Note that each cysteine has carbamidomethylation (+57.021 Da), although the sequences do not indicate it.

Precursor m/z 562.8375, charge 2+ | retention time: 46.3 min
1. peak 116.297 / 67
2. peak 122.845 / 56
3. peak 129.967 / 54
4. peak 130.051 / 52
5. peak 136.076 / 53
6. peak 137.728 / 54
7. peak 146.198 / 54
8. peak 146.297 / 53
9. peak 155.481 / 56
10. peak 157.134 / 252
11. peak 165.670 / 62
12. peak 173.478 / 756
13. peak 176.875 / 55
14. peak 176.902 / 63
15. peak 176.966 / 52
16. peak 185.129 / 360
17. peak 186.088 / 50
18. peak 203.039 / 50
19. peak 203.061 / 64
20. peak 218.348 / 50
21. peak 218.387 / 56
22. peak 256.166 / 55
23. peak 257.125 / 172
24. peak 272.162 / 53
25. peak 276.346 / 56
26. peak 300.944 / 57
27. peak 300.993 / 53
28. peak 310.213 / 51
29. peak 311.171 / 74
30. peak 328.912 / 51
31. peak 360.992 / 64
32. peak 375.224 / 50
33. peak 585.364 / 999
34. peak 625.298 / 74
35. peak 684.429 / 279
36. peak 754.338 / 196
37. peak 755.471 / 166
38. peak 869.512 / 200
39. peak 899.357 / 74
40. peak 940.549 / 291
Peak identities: a2 at 157.13 | b2 at 185.13 | int(AN) at 186.09 | b3 at 256.17 | int(AAN) at 257.13 | int(VPL) at 310.21 | y3 at 375.22 | y5 at 585.36 | y6 at 684.43 | y7 at 755.47 | y8 at 869.51 | y9 at 940.55
Putative IDs:
1. LAANAVPLVEK | 0.99
Mods: none | Calculated monoisotopic mass: 1123.6601 Da | Share of listed intensity explained: 54% | Bonds covered: 6 of 10 | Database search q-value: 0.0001 | Protein: Pyridine nucleotide-disulfide oxidoreductase (DVU_3212, Q726E1) | Measured neutral mass: 1123.660 Da

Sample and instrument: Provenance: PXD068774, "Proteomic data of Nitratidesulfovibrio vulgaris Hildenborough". Organism: Nitratidesulfovibrio vulgaris str. Hildenborough. Recorded for this sample: strain: Hildenborough DSM 644; material: whole cell pellet; treatment: no sulfamethoxazole; dose: 0 µM; medium: hydrogen, acetate, sulfate; time: day 31, late stationary phase; extract: tryptic digest of crude extract. Proteolytic enzyme: trypsin. MS2 spectra: HCD, acquired on Orbitrap Fusion.